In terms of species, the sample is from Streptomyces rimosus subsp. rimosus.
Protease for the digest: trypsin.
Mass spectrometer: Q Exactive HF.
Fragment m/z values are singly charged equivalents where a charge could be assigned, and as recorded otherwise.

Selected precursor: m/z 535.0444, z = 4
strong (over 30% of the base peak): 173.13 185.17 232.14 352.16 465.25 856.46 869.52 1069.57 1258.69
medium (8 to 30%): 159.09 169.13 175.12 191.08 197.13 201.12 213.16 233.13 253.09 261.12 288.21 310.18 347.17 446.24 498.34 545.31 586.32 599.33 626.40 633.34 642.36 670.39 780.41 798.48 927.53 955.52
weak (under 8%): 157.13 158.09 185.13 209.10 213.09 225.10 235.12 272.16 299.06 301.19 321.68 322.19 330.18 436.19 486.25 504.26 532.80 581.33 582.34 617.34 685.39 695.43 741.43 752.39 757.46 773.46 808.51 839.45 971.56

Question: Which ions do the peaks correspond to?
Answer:
mz,ion
175.12,y1
232.14,y2
347.17,y3
446.24,y4
545.31,y5
642.36,y6
321.68,y6++
927.53,y9
532.80,y10++
581.33,y11++
1258.69,y12
253.09,b2
352.16,b3
465.25,b4
233.13,b4++
633.34,b6
780.41,b7
158.09,y1-NH3
225.10,a2
504.26,PPHAT internal
617.34,PPHATL internal

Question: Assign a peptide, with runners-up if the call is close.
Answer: DHVLPAFVPPHATLPVVDGR
Conf.: very strong, 99%

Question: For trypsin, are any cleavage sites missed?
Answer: No missed cleavages.

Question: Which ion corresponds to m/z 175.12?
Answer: m/z 175.12 is identified as y1, representing the last residue (R), charge 1+.

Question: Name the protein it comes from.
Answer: YjbQ family protein (SRIMR7_04425, A0ABY3YVK5), residues 92 to 111.